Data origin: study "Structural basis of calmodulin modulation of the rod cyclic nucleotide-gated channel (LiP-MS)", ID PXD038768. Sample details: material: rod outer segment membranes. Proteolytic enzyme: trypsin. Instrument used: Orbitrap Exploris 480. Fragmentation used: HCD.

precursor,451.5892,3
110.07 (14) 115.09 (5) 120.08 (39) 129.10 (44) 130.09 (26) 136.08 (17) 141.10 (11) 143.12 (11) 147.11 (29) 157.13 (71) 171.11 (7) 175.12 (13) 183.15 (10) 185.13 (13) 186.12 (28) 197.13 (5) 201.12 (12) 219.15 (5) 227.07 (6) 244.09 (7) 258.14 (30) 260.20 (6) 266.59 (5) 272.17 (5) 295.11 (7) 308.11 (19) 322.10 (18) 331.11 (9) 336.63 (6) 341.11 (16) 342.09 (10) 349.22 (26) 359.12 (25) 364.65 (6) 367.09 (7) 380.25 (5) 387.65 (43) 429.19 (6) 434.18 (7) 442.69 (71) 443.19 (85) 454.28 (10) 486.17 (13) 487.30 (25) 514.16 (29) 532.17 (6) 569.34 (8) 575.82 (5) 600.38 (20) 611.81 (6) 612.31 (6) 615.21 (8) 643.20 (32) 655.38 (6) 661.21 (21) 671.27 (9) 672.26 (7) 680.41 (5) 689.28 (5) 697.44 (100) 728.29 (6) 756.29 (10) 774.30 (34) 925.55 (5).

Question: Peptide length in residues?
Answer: Peptide length = 12 residues.

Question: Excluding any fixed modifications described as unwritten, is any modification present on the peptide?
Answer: No, there is none to report.

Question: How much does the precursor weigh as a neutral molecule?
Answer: M = (m/z − 1.00728) × 3 = 1351.746 Da.

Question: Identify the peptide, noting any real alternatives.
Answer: AIQDDIPLSRPK (confidence 99%)

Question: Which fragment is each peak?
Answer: 129.10 is y1-18, 130.09 is y1-17, 147.11 is y1, 157.13 is a2, 185.13 is b2, 349.22 is y6^2, 359.12 is internal QDD, 454.28 is internal PLSR, 487.30 is y4, 575.82 is y10-18^2, 600.38 is y5, 680.41 is y6-17, 697.44 is y6, 925.55 is y8